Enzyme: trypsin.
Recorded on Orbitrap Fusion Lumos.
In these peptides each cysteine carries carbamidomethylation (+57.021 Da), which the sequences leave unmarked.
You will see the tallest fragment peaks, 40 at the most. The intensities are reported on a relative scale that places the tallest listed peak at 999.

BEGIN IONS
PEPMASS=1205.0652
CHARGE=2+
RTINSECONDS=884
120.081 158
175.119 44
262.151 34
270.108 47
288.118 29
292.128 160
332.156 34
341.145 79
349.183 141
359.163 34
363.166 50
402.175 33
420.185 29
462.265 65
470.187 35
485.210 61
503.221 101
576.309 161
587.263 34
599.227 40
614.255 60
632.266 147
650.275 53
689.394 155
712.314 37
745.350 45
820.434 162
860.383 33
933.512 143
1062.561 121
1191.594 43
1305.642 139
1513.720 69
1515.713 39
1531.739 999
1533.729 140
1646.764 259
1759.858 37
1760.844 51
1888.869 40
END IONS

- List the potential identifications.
  SGFAGTEIDPENEELMLNISSR
Confidence: high, 99%

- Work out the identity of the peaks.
  * 120.081 = Imm-F
* 175.119 = y1
* 262.151 = y2
* 270.108 = internal GTE-18
* 288.118 = internal GTE
* 292.128 = b3
* 332.156 = y3-17
* 341.145 = internal PEN
* 349.183 = y3
* 363.166 = b4
* 402.175 = b5-18
* 420.185 = b5
* 462.265 = y4
* 470.187 = internal PENE
* 503.221 = b6-18
* 576.309 = y5
* 599.227 = internal PENEE
* 632.266 = b7-18
* 650.275 = b7
* 689.394 = y6
* 712.314 = internal PENEEL
* 745.350 = b8-18
* 820.434 = y7
* 860.383 = b9-18
* 933.512 = y8
* 1062.561 = y9
* 1191.594 = y10
* 1305.642 = y11
* 1513.720 = y13-18
* 1531.739 = y13
* 1646.764 = y14
* 1759.858 = y15

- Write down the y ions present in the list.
  y1, y2, y3, y4, y5, y6, y7, y8, y9, y10, y11, y13, y14 and y15.

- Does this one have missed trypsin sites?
  No missed sites.